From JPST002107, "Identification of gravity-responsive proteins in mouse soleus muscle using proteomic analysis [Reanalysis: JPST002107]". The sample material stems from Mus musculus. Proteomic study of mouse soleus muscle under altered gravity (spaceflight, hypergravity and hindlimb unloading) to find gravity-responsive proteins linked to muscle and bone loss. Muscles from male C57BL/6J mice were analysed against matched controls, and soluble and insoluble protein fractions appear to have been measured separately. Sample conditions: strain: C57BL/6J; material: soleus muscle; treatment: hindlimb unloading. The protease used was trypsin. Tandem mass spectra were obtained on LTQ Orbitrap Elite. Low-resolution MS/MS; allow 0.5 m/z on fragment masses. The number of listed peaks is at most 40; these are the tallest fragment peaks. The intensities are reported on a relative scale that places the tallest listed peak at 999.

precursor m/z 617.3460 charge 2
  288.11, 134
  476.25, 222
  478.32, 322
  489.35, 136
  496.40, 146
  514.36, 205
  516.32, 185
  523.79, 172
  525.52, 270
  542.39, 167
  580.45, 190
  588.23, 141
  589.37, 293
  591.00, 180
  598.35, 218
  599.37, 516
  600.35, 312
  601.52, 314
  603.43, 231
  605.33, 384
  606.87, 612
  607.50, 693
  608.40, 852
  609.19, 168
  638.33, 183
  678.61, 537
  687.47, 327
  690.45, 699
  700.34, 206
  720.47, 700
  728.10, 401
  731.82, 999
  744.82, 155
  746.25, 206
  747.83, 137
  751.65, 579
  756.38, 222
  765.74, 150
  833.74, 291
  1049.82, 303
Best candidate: KDDFVDLLLR [tentative]
Observed mass: 1232.677 Da
Ions assigned: [(288.11, "y2+"), (514.36, "y4+"), (605.33, "b5+"), (720.47, "b6+"), (489.35, "b4-NH3+"), (588.23, "b5-NH3+"), (478.32, "a4+"), (608.40, "parent-H2O++")]